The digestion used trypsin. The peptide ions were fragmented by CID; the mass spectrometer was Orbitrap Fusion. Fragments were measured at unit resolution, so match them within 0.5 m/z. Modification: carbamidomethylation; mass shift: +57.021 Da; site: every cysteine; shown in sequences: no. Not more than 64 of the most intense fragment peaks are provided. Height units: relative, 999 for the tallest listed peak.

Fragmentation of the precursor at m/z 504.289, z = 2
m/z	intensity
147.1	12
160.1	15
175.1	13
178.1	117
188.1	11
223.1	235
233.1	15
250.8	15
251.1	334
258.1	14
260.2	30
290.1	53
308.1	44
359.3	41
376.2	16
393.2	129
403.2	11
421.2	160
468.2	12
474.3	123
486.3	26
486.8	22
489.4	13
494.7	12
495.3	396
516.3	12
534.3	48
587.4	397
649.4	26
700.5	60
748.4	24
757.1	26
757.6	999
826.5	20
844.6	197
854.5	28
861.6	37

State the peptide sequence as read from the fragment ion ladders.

Precursor: m/z 504.289; charge: 2+; neutral mass: 1006.563 Da.

Beginning at water plus a proton (19.018), read the y ions from the C-terminus:
y1 147.1: +128.1 = K/Q
y2 260.2: +113.1 = L/I
y3 359.3: +99.1 = V
y4 474.3: +115.0 = D
y5 587.4: +113.1 = L/I
y6 700.5: +113.1 = L/I
y7 757.6: +57.1 = G
y8 844.6: +87.0 = S
From the last y ion to the whole peptide (MH+): 163.0 = Y

b series read N-terminus first; origin at a proton (1.007):
b2 251.1: +250.1 = a gap that may be H + L/I, or S + Y (this step gives no order)
b3 308.1: +57.0 = G
b4 421.2: +113.1 = L/I
b5 534.3: +113.1 = L/I
b6 649.4: +115.1 = D
b7 748.4: +99.0 = V
b8 861.6: +113.2 = L/I
MH+ less water exceeds the last b ion by 128.0, corresponding to K/Q

The matched peptide is YSGLIDVLK, calculated mass 1006.570 Da. These steps cannot tell L from I or K from Q.

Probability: 99%
Peak identities: 147.1: y1 | 223.1: a2 | 233.1: b2-H2O | 251.1: b2 | 260.2: y2 | 290.1: b3-H2O | 308.1: b3 | 359.3: y3 | 393.2: a4 | 403.2: b4-H2O | 421.2: b4 | 474.3: y4 | 495.3: precursor-H2O 2+ | 516.3: b5-H2O | 534.3: b5 | 587.4: y5 | 649.4: b6 | 700.5: y6 | 748.4: b7 | 757.6: y7 | 826.5: y8-H2O | 844.6: y8 | 861.6: b8